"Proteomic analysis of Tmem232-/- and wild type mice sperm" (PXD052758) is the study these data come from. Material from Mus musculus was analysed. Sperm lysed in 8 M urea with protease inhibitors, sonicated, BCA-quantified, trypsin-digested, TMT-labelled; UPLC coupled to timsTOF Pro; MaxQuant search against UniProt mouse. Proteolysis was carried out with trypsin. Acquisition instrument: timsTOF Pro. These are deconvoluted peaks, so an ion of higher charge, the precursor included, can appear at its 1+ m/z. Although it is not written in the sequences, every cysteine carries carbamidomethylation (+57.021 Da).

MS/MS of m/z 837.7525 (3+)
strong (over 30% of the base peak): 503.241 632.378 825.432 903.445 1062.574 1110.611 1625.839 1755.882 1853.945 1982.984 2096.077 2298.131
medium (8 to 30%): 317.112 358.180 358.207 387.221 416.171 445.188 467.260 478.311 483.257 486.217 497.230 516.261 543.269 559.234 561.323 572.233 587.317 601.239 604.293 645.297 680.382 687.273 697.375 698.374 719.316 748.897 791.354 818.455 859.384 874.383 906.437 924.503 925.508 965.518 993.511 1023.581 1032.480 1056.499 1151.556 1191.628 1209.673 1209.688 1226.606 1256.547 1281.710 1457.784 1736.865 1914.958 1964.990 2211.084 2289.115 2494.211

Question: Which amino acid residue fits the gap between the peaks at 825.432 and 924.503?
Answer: Subtraction gives 99.071, which matches the residue mass of valine (V) (99.068).

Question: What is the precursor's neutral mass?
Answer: 2510.236 Da, where the mass equals 3 times (m/z − 1.00728).

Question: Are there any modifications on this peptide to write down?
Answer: No, nothing to report.

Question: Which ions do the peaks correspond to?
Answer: y5 at 697.375; y6 +Q at 825.432; y7 +V at 924.503; y8 +V at 1023.581; y9 +S at 1110.611; y10 +V at 1209.673; y13²⁺ +SEA at 748.897; y14 +E at 1625.839; y16 +VE at 1853.945; y17 +E at 1982.984; y18 +I at 2096.077; y19 +D at 2211.084; y20 +S at 2298.131; b4 at 416.171; y15-H2O at 1736.865; y17-H2O at 1964.990; internal-NSD at 317.112; y7 M+1 at 925.508

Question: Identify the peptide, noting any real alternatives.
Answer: VNSDIEVEESEAVSVVQHWLNK - 99%

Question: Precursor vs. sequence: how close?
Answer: Expected m/z 837.7502; deviation +2.7 ppm.

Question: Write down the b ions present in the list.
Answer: b4.

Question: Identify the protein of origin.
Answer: Spermatogenesis-associated protein 19, mitochondrial (Spata19, Q9DAQ9), residues 24 to 45.